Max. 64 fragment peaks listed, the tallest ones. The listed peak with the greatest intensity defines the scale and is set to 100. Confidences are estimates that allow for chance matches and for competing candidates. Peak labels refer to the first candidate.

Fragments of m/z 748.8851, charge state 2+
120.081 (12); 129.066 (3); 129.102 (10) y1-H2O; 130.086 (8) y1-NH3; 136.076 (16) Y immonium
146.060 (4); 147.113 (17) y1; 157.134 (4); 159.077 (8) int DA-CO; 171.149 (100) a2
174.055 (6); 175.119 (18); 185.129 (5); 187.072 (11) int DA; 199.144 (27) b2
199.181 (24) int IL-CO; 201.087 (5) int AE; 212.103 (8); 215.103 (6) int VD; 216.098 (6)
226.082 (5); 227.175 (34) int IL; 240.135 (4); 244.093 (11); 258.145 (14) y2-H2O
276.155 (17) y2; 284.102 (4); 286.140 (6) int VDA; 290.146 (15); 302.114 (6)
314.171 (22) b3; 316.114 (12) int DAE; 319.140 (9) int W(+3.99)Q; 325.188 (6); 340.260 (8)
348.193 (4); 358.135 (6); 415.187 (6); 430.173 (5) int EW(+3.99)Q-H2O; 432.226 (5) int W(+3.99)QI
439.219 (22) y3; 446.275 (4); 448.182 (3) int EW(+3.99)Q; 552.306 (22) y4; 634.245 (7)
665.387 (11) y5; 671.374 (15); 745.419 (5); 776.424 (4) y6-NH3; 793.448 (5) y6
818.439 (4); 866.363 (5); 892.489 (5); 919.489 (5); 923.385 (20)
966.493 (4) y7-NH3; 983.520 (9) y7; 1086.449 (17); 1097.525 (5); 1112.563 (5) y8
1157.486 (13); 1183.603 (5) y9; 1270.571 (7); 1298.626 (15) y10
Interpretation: VVDAEW(+3.99)QILYEK
Reliability: fairly confident
Other possibilities: none found
Modifications: oxidation to kynurenine on W6; Calculated monoisotopic mass: 1495.7559 Da; Error: -0.1 ppm; Intensity explained: 65%; Backbone bonds with an ion: 10 of 11; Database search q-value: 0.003; Precursor neutral mass: 1495.756 Da; Stretches of unproven order: none

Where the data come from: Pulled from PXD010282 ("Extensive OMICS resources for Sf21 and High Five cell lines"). Species listed for the study: Spodoptera frugiperda and Trichoplusia ni. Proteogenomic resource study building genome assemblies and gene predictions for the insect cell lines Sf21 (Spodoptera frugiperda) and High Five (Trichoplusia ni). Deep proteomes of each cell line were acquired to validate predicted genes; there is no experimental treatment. Experimental condition: strain: Sf21; material: cells; extract: tryptic peptides, high pH reversed-phase prefractionated; method: MaxQuant Andromeda peak list, HCD FTMS. Protein digestion was performed with trypsin. The peak lists were processed by MaxQuant, which moves fragments of known charge to their 1+ m/z.